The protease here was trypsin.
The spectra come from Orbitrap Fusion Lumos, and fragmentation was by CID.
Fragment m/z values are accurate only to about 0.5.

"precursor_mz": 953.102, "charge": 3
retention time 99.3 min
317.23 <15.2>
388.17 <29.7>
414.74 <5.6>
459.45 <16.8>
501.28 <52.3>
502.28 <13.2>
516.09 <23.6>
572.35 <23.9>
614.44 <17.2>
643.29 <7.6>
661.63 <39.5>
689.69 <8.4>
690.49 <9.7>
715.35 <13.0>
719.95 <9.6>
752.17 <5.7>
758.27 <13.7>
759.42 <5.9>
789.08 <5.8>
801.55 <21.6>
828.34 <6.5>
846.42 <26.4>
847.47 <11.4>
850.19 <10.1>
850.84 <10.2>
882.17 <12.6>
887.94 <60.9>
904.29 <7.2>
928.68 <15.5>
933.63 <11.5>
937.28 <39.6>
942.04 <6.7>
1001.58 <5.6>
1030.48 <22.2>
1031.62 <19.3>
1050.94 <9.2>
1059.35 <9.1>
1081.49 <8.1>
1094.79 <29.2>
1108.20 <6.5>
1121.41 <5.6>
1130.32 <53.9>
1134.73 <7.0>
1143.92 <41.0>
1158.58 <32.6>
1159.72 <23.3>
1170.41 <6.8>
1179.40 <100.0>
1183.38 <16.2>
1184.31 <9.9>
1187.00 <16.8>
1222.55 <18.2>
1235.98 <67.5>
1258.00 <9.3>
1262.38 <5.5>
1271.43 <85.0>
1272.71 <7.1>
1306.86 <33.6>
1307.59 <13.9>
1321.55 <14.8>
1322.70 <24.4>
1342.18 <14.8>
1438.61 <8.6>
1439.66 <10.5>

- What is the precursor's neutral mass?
  2856.284 Da = 3 × (m/z − 1.00728).

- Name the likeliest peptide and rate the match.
  [+229.1629]-LSAITMALQYGS[+79.9663]ES[+79.9663]EEDAALAAAR, 0.98

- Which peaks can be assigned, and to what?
  m/z 317.23: y_3
m/z 388.17: y_4
m/z 572.35: y_6
m/z 643.29: y_7
m/z 758.27: y_8
m/z 1183.38: y_11
m/z 850.19: y_15 2+
m/z 614.44: b_4
m/z 715.35: b_5
m/z 846.42: b_6
m/z 459.45: b_7 2+
m/z 1030.48: b_8
m/z 1158.58: b_9
m/z 661.63: b_10 2+
m/z 1050.94: b_16 2+
m/z 1108.20: b_17 2+
m/z 1143.92: b_18 2+
m/z 1235.98: b_20 2+
m/z 1271.43: b_21 2+
m/z 1306.86: b_22 2+
m/z 1342.18: b_23 2+
m/z 1438.61: y_14-H3PO4
m/z 719.95: y_14-H3PO4 2+
m/z 801.55: y_15-H3PO4 2+
m/z 789.08: b_13-H3PO4 2+
m/z 937.28: b_15-H3PO4 2+
m/z 1001.58: b_16-H3PO4 2+
m/z 1094.79: b_18-H3PO4 2+
m/z 1187.00: b_20-H3PO4 2+
m/z 1222.55: b_21-H3PO4 2+
m/z 501.28: y_5 or b_3
m/z 1130.32: b_19-H3PO4 2+ or y_21-H3PO4 2+
m/z 1179.40: y_21 2+ or b_19 2+
m/z 1258.00: y_23 2+ or b_22-H3PO4 2+
m/z 759.42: y_8 iso1
m/z 847.47: b_6 iso1
m/z 1159.72: b_9 iso1
m/z 1184.31: y_11 iso1